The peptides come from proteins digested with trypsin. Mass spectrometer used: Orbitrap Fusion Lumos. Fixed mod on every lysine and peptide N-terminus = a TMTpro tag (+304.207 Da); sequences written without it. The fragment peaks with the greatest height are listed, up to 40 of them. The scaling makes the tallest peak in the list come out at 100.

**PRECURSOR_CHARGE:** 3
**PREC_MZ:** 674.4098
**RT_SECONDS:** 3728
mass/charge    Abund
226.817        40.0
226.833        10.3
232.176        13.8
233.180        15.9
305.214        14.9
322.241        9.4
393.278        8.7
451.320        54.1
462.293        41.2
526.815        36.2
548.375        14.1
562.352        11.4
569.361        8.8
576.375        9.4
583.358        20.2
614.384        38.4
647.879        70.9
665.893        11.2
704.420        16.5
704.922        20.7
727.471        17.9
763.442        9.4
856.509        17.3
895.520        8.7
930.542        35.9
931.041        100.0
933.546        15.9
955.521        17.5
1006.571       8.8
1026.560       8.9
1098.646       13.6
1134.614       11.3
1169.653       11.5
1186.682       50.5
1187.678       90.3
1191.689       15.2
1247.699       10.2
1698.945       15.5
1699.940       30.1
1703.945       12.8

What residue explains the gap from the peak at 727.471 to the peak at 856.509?
A difference of 129.038 is observed; it matches glutamine (Q) with deamidation, residue mass 129.043.

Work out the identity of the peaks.
y1 at 451.320, y2 at 614.384, y3 at 727.471, y4 at 856.509, y6 at 1098.646, b3(2+) at 462.293, b4(2+) at 526.815, b5(2+) at 583.358, b6(2+) at 647.879, b7(2+) at 704.420, whole tag at 305.214, b7(2+) M+1 at 704.922

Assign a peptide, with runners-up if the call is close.
KADEIQ[+0.9840]IYK
Match probability: 0.99

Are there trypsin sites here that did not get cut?
1 skipped, after K1.